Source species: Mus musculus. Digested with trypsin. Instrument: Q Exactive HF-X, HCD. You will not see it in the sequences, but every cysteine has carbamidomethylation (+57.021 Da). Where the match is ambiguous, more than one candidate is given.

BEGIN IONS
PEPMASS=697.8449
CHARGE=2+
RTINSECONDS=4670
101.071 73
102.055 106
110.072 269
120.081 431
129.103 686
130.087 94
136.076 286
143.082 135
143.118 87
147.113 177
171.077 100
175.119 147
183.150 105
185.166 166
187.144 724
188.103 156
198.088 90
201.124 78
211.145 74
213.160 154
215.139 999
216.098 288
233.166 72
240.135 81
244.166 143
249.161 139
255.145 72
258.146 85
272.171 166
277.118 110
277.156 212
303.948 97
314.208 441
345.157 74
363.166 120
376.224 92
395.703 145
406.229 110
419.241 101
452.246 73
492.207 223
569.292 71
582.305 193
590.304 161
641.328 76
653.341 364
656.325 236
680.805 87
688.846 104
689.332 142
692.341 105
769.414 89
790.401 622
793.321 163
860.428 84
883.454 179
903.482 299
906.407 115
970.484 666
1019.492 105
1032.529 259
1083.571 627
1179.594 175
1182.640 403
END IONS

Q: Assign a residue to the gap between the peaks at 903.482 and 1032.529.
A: The difference is 129.047, which corresponds to glutamate (E), residue mass 129.043.

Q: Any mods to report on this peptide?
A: The answer is no.

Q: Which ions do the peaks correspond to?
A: 790.401 (y6), 120.081 (immonium F), 653.341 (y5), 903.482 (y7), 216.098 (b2), 136.076 (immonium Y), 110.072 (immonium H), 1032.529 (y8), 492.207 (b4), 582.305 (y4), 1179.594 (y9), 272.171 (y2), 590.304 (y9^2), 188.103 (a2), 175.119 (y1), 395.703 (y6^2), 689.332 (parent-17^2), 363.166 (b3), 102.055 (immonium E), 688.846 (parent-18^2), 419.241 (y3), 198.088 (b2-18), 345.157 (b3-18), 452.246 (y7^2), 255.145 (y2-17)

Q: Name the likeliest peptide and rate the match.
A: NTFEIHAYFPR
Estimated probability: 99%

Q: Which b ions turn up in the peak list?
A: b2, b3 and b4.

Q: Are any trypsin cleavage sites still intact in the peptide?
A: The peptide contains none.

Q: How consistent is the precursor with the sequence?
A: Computed m/z 697.8462, giving -1.9 ppm error.

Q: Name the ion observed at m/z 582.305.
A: The ion y4 accounts for m/z 582.305: the last 4 residues (YFPR), charge 1+.